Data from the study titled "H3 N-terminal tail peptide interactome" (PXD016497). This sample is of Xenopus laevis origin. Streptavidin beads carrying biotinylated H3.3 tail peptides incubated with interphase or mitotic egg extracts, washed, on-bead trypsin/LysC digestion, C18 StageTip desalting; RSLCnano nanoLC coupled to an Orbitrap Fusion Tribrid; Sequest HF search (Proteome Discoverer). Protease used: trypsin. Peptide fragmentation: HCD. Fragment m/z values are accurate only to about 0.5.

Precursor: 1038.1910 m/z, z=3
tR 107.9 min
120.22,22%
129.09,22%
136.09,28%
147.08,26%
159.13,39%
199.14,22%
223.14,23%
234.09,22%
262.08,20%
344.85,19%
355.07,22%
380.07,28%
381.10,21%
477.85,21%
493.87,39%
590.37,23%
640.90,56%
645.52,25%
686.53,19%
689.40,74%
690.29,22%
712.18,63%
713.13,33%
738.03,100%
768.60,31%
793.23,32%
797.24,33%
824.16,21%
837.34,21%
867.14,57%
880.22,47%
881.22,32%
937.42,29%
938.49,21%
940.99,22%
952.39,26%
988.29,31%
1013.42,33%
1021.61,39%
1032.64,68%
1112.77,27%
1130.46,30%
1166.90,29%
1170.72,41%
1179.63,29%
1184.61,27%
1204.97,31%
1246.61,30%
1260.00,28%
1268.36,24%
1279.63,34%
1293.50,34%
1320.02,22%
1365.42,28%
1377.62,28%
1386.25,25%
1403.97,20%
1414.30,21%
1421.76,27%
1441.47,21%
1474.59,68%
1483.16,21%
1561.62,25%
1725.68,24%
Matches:
* [+42.0106]-AQHDFAPAWLNFPTPPPSTKPFLYAEK (prob. 0.90)
Calculated mass: 3111.5494 Da
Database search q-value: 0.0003
Measured neutral mass: 3111.551 Da
Order not fixed by the main ion series: A1-D4, F5-A6, P7-A8, W9-L10, P13-T14, P16-K20, P21-E26
Fragment assignments: 136.09 imm. Y, 147.08 y1, 159.13 imm. W, 493.87 b4, 590.37 b10^2, 640.90 y11^2 or b5, 645.52 y17^3, 689.40 y12^2, 712.18 b6, 713.13 b6 isotope, 738.03 y13^2, 837.34 y15^2, 867.14 y7, 880.22 b8, 881.22 b8 isotope, 1179.63 b10, 1293.50 b11, 1377.62 y12, 1474.59 y13